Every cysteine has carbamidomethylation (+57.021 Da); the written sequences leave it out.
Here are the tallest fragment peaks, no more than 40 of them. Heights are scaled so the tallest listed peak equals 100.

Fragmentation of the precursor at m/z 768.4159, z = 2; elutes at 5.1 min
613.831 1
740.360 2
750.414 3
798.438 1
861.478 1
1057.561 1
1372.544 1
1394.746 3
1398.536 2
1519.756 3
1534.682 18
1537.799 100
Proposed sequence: AAPAPAAAQAPAQTTAK (possible)
Neutral mass: 1534.817 Da
Ions assigned: 1057.561 (y11)

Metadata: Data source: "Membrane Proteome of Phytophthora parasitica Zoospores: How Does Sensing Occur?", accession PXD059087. The sample under study is from Phytophthora nicotianae. Conditions of this sample: material: zoospore flagella membrane fraction; time: zoospore stage; medium: V8 liquid medium, then 2% water agar for 7 days, zoospores released in water; extract: membrane-enriched (Mem-PER), SDS-PAGE gel band in-gel tryptic digest. The enzyme used for digestion was trypsin. Acquisition instrument: timsTOF Pro.